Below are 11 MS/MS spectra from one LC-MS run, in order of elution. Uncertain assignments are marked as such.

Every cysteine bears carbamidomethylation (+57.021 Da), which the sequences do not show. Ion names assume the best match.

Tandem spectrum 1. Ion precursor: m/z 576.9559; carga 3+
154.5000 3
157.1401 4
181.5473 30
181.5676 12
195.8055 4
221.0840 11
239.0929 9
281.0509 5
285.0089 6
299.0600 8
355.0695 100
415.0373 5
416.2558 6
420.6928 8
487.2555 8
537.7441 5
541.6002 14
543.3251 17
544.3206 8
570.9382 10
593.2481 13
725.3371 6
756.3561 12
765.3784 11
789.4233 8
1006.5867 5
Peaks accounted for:
416.2558	y3 +IQR
544.3206	y4 +Q
789.4233	y7 +GST
487.2555	y9(2+) +PS
765.3784	y14(2+)
756.3561	b7
What it could be:
1. AQDKPESPSGSTQIQR (very likely)
Intensity explained: 16% | Protein match: Unconventional myosin-IXb (Myo9b, Q9QY06) | Organism: Mus musculus

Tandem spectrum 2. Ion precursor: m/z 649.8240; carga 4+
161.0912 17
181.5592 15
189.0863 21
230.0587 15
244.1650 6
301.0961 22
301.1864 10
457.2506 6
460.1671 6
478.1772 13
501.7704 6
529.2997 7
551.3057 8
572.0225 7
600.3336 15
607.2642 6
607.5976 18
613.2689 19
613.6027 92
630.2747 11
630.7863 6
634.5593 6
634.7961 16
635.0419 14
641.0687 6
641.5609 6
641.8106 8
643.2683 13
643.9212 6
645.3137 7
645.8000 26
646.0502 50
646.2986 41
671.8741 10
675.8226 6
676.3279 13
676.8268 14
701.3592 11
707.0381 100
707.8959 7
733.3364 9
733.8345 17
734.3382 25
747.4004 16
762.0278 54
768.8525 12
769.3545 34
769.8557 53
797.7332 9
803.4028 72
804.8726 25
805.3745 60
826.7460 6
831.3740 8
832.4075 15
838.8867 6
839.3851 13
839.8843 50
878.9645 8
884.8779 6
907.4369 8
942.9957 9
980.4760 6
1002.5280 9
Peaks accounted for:
1002.5280	y9
501.7704	y9(2+)
551.3057	y10(2+) +V
671.8741	y12(2+) +QL
878.9645	y16(2+)
942.9957	y17(2+) +Q
707.0381	y19(3+) +PH
803.4028	y22(3+) +SSD
832.4075	y23(3+) +S
189.0863	b2 +TS
478.1772	b5 +SSD
460.1671	b5-H2O
161.0912	a2
645.3137	precursor-H2O(4+)
What it could be:
1. TSSSDPHQSQQAQLVQATANKVDR (very likely)
Intensity explained: 25% | Protein match: Signal transducer and activator of transcription (Stat2, Q3UDU1) | Organism: Mus musculus

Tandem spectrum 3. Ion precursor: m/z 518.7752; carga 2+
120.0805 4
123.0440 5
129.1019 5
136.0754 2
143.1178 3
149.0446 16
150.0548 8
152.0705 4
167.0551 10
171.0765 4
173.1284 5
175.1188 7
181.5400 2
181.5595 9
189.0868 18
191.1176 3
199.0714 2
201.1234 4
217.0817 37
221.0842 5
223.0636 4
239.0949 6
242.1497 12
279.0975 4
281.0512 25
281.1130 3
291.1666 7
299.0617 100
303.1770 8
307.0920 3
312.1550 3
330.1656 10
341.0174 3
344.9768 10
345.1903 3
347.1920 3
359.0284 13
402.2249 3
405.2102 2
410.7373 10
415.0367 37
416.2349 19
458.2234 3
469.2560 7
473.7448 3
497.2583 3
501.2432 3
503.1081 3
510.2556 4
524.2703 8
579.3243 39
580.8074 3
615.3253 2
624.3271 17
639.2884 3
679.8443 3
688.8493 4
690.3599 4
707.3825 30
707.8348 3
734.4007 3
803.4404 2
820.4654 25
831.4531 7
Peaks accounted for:
175.1188	y1 +R
303.1770	y2 +Q
579.3243	y4 +YI
707.3825	y5 +Q
820.4654	y6 +L
410.7373	y6(2+)
217.0817	b2 +SE
330.1656	b3 +L
458.2234	b4 +Q
690.3599	y5-NH3
803.4404	y6-NH3
402.2249	y6-NH3(2+)
199.0714	b2-H2O
312.1550	b3-H2O
189.0868	a2
510.2556	precursor-NH3(2+)
405.2102	internal-LQY
136.0754	imm(Y)
What it could be:
1. SELQYIQR (near certain)
Intensity explained: 34% | Protein match: GEM-interacting protein (Gmip, Q6PGG2) | Organism: Mus musculus

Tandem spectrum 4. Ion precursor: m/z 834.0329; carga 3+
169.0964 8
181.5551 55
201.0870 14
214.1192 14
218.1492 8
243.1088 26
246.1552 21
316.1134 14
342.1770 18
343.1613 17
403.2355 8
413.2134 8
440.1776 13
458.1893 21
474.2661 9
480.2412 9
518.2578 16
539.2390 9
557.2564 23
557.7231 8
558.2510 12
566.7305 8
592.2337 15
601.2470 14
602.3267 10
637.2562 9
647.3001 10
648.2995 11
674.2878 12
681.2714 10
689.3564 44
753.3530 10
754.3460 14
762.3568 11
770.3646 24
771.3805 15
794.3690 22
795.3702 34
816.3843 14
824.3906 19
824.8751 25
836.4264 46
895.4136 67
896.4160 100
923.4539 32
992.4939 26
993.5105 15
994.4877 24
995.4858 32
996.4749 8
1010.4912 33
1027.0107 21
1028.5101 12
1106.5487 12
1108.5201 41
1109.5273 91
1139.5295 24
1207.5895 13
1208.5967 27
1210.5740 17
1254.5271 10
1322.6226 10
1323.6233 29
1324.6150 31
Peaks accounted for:
246.1552	y2 +AR
474.2661	y4 +EV
602.3267	y5 +Q
689.3564	y6 +S
836.4264	y7 +F
923.4539	y8 +S
1010.4912	y9 +S
1139.5295	y10 +E
1210.5740	y11 +A
What it could be:
1. AADSQNSGEGNTSAAESSFSQEVAR (very likely)
Intensity explained: 17% | Protein match: Nucleoprotein TPR (Tpr, F6ZDS4) | Organism: Mus musculus
Another precursor seems to contribute: AAAEDVNVTFEDQQK (2+), giving b3 214.1192, b4 343.1613, b5 458.1893, y4 518.2578, b6 557.2564, y5 647.3001, b8 770.3646, y6 794.3690, y7 895.4136, y8 994.4877, y9 1108.5201, y10 1207.5895, y11 1322.6226

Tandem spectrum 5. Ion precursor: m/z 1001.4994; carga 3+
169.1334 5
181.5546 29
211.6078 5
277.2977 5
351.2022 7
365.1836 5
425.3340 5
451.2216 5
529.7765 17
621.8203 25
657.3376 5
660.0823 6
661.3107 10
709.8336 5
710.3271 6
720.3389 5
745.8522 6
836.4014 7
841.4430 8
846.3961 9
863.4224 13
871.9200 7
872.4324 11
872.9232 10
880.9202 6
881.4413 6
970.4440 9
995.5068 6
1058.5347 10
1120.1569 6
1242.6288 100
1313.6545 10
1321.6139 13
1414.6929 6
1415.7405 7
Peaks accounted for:
720.3389	y6
1058.5347	y9 +PQL
529.7765	y9(2+)
1242.6288	y11 +PS
621.8203	y11(2+)
1313.6545	y12 +A
657.3376	y12(2+)
1414.6929	y13 +T
841.4430	y16(2+) +PVA
1321.6139	b14
661.3107	b14(2+)
709.8336	b15(2+) +P
880.9202	b19(2+)
836.4014	b18-H2O(2+)
871.9200	b19-H2O(2+)
872.4324	b19-NH3(2+)
995.5068	precursor-H2O(3+)
What it could be:
1. KASSYQQGGGATANPVATAPSPQLSSEIER (toss-up)

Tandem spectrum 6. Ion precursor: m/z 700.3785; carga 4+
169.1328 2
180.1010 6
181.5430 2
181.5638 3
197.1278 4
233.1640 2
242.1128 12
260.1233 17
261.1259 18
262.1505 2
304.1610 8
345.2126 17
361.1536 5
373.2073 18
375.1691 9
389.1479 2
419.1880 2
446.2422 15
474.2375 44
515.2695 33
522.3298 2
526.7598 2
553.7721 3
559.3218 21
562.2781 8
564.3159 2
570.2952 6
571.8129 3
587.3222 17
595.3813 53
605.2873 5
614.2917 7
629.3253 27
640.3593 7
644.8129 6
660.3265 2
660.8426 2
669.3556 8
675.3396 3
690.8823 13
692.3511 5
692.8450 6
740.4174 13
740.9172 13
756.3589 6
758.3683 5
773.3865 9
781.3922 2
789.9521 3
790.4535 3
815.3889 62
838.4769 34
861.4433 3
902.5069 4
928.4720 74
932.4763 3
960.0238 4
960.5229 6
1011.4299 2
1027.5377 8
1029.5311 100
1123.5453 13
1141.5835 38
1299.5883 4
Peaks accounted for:
640.3593	y12(2+)
690.8823	y13(2+) +T
740.4174	y14(2+) +V
789.9521	y15(2+) +V
838.4769	y16(2+) +P
559.3218	y16(3+)
902.5069	y18(2+) +GA
960.0238	y19(2+) +D
781.3922	b8
526.7598	b11(2+) +VDG
1123.5453	b12 +A
562.2781	b12(2+)
740.9172	y14(2+) M+1
790.4535	y15(2+) M+1
960.5229	y19(2+) M+1
What it could be:
1. SRGPGPTQVDGAPVVTGTPVGTLERPPR (very likely)
Intensity explained: 17% | Protein match: Phosphoinositide 3-kinase adapter protein 1 (Pik3ap1, Q9EQ32) | Organism: Mus musculus
Another precursor seems to contribute: TSAIPASVNLADSR (2+), giving b3 260.1233, y2 262.1505, b4 373.2073, y6 675.3396, y8 861.4433, y9 932.4763, y10 1029.5311

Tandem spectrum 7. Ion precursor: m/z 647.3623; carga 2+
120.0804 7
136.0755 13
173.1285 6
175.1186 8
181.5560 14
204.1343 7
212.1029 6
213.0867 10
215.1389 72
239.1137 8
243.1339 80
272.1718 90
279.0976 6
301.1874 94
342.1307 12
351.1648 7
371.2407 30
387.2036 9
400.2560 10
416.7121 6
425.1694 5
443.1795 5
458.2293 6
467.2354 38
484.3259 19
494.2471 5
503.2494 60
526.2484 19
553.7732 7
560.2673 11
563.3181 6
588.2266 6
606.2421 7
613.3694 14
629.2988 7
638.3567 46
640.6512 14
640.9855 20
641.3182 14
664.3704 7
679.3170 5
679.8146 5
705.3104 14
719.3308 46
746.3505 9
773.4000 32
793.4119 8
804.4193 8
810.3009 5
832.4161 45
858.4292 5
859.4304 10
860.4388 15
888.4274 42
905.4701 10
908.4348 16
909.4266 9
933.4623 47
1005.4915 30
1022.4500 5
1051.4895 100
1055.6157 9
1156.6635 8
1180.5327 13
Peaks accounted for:
175.1186	y1 +R
484.3259	y4 +VPI
1055.6157	y9
1156.6635	y10 +T
239.1137	b2 +HT
638.3567	precursor-H2O(2+)
What it could be:
1. HTDLEITVPIR (very likely)
Intensity explained: 7% | Protein match: Phosphoinositide 3-kinase adapter protein 1 (Pik3ap1, Q9EQ32) | Organism: Mus musculus
Another precursor seems to contribute: IEYDCELVPR (2+), giving b2 243.1339, y2 272.1718, y3 371.2407, y5 613.3694, y6 773.4000, b6 810.3009, y7 888.4274, b8 1022.4500, y8 1051.4895, y9 1180.5327

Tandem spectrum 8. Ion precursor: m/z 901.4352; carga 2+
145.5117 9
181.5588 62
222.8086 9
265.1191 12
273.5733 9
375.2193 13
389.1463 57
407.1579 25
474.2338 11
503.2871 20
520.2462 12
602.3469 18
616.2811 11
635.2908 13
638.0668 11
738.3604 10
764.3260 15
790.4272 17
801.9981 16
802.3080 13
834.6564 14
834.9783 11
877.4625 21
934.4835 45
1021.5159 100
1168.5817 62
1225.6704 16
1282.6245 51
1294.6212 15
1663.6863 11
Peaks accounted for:
375.2193	y3 +EVK
503.2871	y4 +Q
602.3469	y5 +V
790.4272	y7 +ST
877.4625	y8 +S
934.4835	y9 +G
1021.5159	y10 +S
1168.5817	y11 +F
1282.6245	y12 +N
407.1579	b3 +EYN
520.2462	b4 +L
389.1463	b3-H2O
616.2811	b5-H2O
764.3260	b6-NH3
265.1191	a2
What it could be:
1. EYNLNFSGSSTVQEVK (near certain)
Intensity explained: 67% | Protein match: FAS-associated factor 1 (Faf1, P54731) | Organism: Mus musculus

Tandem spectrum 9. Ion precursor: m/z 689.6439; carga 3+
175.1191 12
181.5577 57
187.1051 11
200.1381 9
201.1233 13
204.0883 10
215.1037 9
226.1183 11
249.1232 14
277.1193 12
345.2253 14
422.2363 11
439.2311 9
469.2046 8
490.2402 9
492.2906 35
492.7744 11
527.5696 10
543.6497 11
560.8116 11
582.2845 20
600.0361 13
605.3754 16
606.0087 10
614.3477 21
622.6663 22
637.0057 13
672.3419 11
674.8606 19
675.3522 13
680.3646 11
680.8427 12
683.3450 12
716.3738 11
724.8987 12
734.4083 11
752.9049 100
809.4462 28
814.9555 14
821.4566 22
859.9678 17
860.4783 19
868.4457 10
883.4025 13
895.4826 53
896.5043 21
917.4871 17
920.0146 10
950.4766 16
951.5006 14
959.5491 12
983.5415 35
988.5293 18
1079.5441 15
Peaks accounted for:
175.1191	y1 +R
345.2253	y3 +GL
492.2906	y4 +F
605.3754	y5 +I
734.4083	y6 +E
821.4566	y7 +S
950.4766	y8 +E
1079.5441	y9 +E
What it could be:
1. QM(+15.99)HM(+15.99)IGEEEESEIFGLR (very likely)
Intensity explained: 15% | Protein match: Ribosomal oxygenase 2 (Riox2, Q8CD15) | Organism: Mus musculus

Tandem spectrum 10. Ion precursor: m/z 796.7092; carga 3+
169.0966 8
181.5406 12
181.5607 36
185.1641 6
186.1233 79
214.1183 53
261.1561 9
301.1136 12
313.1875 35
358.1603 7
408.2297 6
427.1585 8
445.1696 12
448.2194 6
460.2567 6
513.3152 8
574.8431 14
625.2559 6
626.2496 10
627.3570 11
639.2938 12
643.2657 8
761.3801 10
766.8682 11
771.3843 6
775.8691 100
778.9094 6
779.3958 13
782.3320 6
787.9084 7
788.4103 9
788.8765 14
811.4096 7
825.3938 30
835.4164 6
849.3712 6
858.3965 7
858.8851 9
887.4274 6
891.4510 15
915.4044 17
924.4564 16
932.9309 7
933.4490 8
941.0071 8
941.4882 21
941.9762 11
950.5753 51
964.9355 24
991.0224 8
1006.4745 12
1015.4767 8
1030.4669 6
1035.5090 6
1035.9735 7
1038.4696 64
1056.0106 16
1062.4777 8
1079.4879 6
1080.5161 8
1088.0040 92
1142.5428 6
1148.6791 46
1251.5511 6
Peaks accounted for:
261.1561	y2 +NK
639.2938	y5 +CAF
825.3938	y7 +SV
924.4564	y8 +V
915.4044	y16(2+)
964.9355	y17(2+) +V
1038.4696	y18(2+) +F
1088.0040	y19(2+) +V
214.1183	b2 +NV
313.1875	b3 +V
460.2567	b4 +F
1015.4767	b9
849.3712	y15-NH3(2+)
932.9309	y17-CH4SO(2+)
1006.4745	y18-CH4SO(2+)
1056.0106	y19-CH4SO(2+)
1079.4879	y19-NH3(2+)
186.1233	a2
What it could be:
1. NVVFVDM(+15.99)GHSAYQVSVCAFNK (near certain)
Intensity explained: 45% | Protein match: Heat shock 70 kDa protein 4 (Hspa4, Q61316) | Organism: Mus musculus
Another precursor seems to contribute: EGSGNPTPLINPLAGR (2+), giving b5 445.1696, y5 513.3152, y6 627.3570, b7 643.2657, y9 950.5753, y11 1148.6791

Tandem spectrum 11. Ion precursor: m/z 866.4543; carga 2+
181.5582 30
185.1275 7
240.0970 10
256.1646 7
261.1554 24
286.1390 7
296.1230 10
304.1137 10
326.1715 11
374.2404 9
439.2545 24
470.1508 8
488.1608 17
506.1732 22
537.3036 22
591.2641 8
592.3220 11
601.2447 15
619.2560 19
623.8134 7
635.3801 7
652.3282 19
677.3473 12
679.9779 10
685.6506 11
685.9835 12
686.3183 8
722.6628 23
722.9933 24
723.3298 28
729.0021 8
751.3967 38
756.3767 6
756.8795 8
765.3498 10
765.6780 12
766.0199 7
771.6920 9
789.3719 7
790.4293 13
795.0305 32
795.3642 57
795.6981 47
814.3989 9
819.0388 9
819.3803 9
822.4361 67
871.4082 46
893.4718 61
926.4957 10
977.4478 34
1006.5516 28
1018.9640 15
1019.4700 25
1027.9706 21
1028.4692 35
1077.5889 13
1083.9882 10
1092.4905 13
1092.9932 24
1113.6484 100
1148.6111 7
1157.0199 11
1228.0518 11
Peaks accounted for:
677.3473	y6
790.4293	y7 +L
1113.6484	y10 +PLL
304.1137	b3 +SDT
506.1732	b5 +SD
619.2560	b6 +I
488.1608	b5-H2O
601.2447	b6-H2O
591.2641	a6
What it could be:
1. SDTSDIPLLLSQVESK (very likely)
Intensity explained: 17% | Protein match: Protein FAM98B (Fam98b, Q80VD1) | Organism: Mus musculus

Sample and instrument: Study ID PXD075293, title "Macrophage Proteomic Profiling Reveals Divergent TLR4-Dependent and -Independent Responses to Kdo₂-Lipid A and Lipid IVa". Source organism: Mus musculus. Immortalized mouse bone-marrow-derived macrophages were stimulated with hexa-acylated Kdo2-lipid A or tetra-acylated lipid IVa extracellularly, by transfection, or by Pam3CSK4 priming followed by transfection (non-canonical inflammasome stimulation), and profiled by label-free proteomics. These runs are a pilot comparing acyloxyacyl hydrolase (AOAH) knockout and wild-type macrophages under double stimulation with Kdo2-lipid A. Urea lysis, TCEP reduction, iodoacetamide alkylation, overnight trypsin digestion, C18 ZipTip desalting; nano-LC C18 50 cm column, 190 min gradient, Orbitrap Fusion Eclipse, positive mode, data-dependent HCD, label-free. Recorded for this sample: strain: immortalized bone-marrow-derived macrophages (iBMDM); material: cells; genotype: wild type; treatment: Pam3CSK4 priming then transfected Kdo2-lipid A (double stimulation); time: 6 h priming then 24 h transfection. Peptides were produced with trypsin as the protease. Fragmentation used: HCD.